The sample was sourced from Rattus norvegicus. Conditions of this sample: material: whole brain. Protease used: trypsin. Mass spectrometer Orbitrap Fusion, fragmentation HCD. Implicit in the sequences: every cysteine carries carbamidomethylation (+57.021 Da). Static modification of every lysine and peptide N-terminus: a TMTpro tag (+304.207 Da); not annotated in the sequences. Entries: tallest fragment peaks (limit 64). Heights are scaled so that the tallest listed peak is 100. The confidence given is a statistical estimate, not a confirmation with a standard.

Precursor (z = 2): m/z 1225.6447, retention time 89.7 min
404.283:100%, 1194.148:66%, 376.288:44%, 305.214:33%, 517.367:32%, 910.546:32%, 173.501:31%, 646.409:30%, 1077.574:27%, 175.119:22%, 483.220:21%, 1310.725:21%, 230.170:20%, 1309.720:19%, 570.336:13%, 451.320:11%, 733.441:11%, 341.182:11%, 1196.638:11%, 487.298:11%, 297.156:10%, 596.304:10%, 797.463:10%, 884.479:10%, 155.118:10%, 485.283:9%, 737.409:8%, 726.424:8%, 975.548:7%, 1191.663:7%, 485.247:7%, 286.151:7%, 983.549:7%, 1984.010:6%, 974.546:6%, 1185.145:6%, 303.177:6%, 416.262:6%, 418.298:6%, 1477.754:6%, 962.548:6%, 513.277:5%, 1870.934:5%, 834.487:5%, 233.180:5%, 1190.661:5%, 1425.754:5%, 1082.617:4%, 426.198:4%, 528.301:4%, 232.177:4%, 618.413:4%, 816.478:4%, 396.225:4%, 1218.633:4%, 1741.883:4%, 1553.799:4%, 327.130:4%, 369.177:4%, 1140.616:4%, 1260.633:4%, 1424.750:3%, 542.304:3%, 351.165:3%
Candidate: VIESTQDLGNDLAGVM(+15.99)ALQR (very high)
Calculated mass: 2449.2807 Da | Precursor mass error: -2.4 ppm | Bonds covered: 13 of 19
Marked peaks: 175.119 = y1, 286.151 = y2-NH3, 303.177 = y2, 305.214 = cleaved tag, 376.288 = a1, 404.283 = b1, 416.262 = y3, 487.298 = y4, 517.367 = b2, 570.336 = y5-CH4SO, 618.413 = a3, 646.409 = b3, 726.424 = y7-CH4SO, 733.441 = b4, 797.463 = y8-CH4SO, 816.478 = b5-H2O, 834.487 = b5, 910.546 = y9-CH4SO, 962.548 = b6, 974.546 = y9, 975.548 = y9 isotope, 1077.574 = b7, 1190.661 = b8, 1196.638 = y12-CH4SO, 1260.633 = y12, 1309.720 = y13-CH4SO, 1310.725 = y13-CH4SO isotope, 1424.750 = y14-CH4SO, 1425.754 = y14-CH4SO isotope